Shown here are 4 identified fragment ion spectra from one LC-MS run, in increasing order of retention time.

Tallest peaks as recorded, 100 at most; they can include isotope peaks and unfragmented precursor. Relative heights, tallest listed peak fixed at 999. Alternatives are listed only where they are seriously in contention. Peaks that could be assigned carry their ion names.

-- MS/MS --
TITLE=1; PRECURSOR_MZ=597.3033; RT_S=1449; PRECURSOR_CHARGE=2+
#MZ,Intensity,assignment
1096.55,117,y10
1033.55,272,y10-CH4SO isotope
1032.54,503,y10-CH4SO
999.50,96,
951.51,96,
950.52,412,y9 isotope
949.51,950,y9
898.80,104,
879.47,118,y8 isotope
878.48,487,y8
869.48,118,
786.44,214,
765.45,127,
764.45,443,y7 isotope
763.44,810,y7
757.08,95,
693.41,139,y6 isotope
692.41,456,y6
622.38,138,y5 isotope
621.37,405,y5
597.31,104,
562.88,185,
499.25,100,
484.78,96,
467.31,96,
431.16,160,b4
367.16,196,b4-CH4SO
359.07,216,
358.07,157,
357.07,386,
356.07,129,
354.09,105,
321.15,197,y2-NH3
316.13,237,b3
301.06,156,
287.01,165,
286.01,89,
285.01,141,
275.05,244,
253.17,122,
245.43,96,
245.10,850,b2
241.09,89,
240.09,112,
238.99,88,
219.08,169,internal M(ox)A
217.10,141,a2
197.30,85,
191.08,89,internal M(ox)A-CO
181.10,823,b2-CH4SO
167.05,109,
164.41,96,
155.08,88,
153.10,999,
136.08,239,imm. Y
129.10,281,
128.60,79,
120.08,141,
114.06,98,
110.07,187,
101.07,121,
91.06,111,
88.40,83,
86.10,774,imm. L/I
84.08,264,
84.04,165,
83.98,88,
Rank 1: PM(ox)ADAAGIIRY [near certain, 99%]

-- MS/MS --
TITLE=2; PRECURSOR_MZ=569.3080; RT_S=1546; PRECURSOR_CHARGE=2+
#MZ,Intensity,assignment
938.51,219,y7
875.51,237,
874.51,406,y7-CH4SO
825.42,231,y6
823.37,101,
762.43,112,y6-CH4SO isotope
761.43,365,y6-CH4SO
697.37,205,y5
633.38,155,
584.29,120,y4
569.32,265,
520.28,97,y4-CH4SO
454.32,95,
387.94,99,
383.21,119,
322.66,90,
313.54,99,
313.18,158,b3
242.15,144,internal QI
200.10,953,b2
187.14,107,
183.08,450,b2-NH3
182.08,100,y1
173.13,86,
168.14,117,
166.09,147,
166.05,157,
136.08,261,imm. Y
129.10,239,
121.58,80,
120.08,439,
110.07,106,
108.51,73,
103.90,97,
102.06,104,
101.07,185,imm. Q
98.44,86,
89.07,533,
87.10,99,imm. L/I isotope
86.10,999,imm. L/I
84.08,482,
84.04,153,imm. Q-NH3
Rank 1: AQIQIRVM(ox)Y [near certain, 99%]

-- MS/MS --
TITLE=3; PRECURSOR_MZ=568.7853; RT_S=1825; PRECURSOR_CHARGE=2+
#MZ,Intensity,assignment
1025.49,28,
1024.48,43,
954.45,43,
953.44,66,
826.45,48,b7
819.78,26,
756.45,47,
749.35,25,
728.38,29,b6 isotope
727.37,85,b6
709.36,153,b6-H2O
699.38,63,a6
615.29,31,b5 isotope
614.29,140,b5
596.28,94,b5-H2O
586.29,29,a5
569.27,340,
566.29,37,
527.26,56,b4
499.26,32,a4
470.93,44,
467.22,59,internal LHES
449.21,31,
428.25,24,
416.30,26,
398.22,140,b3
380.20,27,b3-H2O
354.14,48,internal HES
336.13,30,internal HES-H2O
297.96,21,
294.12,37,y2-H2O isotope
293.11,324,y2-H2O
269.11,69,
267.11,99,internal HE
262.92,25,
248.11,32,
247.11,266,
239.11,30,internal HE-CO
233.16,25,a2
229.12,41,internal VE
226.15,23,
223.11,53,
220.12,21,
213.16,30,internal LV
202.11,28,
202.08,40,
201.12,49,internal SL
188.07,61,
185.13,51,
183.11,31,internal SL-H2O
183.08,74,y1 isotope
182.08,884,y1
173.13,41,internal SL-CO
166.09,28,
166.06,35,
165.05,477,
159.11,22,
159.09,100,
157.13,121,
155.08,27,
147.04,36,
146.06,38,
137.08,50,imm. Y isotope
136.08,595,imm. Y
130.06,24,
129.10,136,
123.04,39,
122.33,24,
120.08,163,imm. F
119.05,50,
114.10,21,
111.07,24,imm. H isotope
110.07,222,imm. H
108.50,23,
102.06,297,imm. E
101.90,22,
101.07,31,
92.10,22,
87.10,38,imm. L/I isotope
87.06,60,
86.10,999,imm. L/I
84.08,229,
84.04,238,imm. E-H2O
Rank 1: FLHESLVEY [near certain, 99%]

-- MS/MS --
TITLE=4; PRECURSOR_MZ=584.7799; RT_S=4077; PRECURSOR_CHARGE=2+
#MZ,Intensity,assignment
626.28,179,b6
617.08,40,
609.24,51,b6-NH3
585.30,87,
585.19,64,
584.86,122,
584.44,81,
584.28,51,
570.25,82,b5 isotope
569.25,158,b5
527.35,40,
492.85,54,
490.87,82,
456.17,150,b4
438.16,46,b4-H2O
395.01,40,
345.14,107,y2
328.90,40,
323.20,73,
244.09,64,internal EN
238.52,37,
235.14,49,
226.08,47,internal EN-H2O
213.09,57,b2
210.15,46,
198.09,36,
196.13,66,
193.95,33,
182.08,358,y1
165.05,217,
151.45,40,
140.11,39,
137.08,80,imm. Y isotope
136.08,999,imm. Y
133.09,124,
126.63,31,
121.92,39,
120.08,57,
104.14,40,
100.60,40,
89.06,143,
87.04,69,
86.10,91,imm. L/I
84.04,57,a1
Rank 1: (pyro)-QTENLGVVYY [near certain, 99%]

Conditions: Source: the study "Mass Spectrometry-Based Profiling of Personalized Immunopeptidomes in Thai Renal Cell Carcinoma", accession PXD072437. Material from Homo sapiens was analysed. Recorded for this sample: material: kidney tumour tissue; clinical group: renal cell carcinoma; extract: HLA class I immunopeptides (W6/32 immunoprecipitation); fraction: 4. Undigested sample; no protease applied. Recorded on Q Exactive HF.